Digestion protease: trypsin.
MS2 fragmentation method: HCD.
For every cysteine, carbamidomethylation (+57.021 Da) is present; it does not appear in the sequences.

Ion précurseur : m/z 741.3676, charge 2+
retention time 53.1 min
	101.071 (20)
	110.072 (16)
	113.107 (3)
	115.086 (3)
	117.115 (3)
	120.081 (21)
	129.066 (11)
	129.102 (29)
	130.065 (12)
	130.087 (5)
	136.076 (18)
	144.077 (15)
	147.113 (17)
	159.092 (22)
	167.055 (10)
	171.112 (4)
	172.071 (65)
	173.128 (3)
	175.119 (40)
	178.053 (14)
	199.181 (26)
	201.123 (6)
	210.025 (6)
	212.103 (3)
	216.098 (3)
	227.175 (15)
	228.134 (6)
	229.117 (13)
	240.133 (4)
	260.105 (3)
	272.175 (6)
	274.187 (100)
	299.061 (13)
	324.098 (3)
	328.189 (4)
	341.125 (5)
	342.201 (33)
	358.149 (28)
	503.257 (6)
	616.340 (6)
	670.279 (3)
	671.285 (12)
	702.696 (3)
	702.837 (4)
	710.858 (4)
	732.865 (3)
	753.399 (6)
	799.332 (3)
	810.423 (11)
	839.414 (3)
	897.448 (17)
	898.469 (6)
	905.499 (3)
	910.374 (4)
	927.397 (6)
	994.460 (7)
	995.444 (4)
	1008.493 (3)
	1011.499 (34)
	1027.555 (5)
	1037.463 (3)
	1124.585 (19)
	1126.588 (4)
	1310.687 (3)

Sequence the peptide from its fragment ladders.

Taking the precursor at m/z 741.3676 with its charge of 2+, we get a neutral mass of 1480.721 Da.

y ladder, read from the C-terminal end, beginning with water plus a proton (19.018):
y1 175.119: +156.101 = R
y2 274.187: +99.068 = V
y4 503.257: +229.070 = a gap consistent with D + N
y5 616.340: +113.083 = L/I
y6 753.399: +137.059 = H
y7 810.423: +57.024 = G
y8 897.448: +87.025 = S
y9 1011.499: +114.051 = N
y10 1124.585: +113.086 = L/I
Subtracting the last y ion from MH+: 357.14 = unidentified residues

Take a proton (1.007) as the start and read the b series from the N-terminus:
b? 172.071: +171.064 = a gap consistent with G + N
b? 358.149: +186.078 = W

Putting the steps together: (171.064 Da)WLNSGHL(229.070 Da)VR. This is not a full sequence. L stands for leucine or isoleucine, which have the same mass.

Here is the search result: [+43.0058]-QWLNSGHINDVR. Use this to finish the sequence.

[+43.0058]-Q weighs 171.064, for the gap of 171.064.
ND weighs 229.070, for the gap of 229.070.
Peptide mass: 1480.717 Da (calculated).

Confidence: almost certain, 99%
Identified fragments:
175.119 → y1
274.187 → y2
503.257 → y4
616.340 → y5
753.399 → y6
810.423 → y7
897.448 → y8
1011.499 → y9
1124.585 → y10
172.071 → b1
358.149 → b2
994.460 → y9-NH3
341.125 → b2-NH3
144.077 → a1
228.134 → internal LN
101.071 → Q immonium
110.072 → H immonium
159.092 → W immonium